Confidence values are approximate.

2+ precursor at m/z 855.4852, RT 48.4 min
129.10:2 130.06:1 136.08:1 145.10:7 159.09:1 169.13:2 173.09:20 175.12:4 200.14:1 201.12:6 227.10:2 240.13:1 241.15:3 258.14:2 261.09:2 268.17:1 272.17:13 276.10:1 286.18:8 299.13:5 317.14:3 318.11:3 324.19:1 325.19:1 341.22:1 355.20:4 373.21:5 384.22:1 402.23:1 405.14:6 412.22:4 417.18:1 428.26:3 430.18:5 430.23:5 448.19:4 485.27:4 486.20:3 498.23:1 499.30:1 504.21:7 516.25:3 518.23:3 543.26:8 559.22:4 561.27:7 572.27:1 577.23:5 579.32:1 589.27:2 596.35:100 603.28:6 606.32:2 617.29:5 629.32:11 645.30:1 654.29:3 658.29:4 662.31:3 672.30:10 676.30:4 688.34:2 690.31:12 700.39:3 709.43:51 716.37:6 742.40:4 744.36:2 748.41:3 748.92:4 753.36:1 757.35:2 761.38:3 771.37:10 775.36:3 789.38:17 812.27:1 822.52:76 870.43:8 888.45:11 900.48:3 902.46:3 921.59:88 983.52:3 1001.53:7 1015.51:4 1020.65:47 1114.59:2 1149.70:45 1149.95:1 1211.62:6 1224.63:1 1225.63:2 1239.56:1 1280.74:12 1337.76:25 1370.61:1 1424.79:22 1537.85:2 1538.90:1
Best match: TALSGMEVVIIPAGVPR (near certain, 99%)
PTMs: none; Molecular formula: C76H132N20O22S; Monoisotopic mass: 1708.9546 Da; Matched intensity: 81%; Bond coverage: 14 of 16; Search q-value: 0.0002; Order not shown by the fragments: T1-A2, G14-V15
Peak annotations: 175.12: y1 | 272.17: y2 | 428.26: y4 | 499.30: y5 | 596.35: y6 | 709.43: y7 | 822.52: y8 | 921.59: y9 | 1020.65: y10 | 1149.70: y11 | 1280.74: y12 | 1337.76: y13 | 1424.79: y14 | 173.09: b2 | 286.18: b3 | 373.21: b4 | 430.23: b5 | 561.27: b6 | 690.31: b7 | 789.38: b8 | 888.45: b9 | 1001.53: b10 | 579.32: y6-NH3 | 268.17: b3-H2O | 355.20: b4-H2O | 412.22: b5-H2O | 543.26: b6-H2O | 672.30: b7-H2O | 771.37: b8-H2O | 870.43: b9-H2O | 983.52: b10-H2O | 145.10: a2 | 402.23: a5 | 662.31: a7 | 761.38: a8 | 201.12: internal LS | 240.13: internal LSG-H2O | 258.14: internal LSG | 261.09: internal ME | 276.10: internal SGM | 318.11: internal GME | 325.19: internal PAGV | 405.14: internal SGME | 417.18: internal GMEV

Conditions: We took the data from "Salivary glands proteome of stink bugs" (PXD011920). Sample conditions: material: salivary glands (mature females); extract: soluble protein, trypsin digest. The peptides result from digestion with trypsin. Acquisition was done on Q Exactive Plus.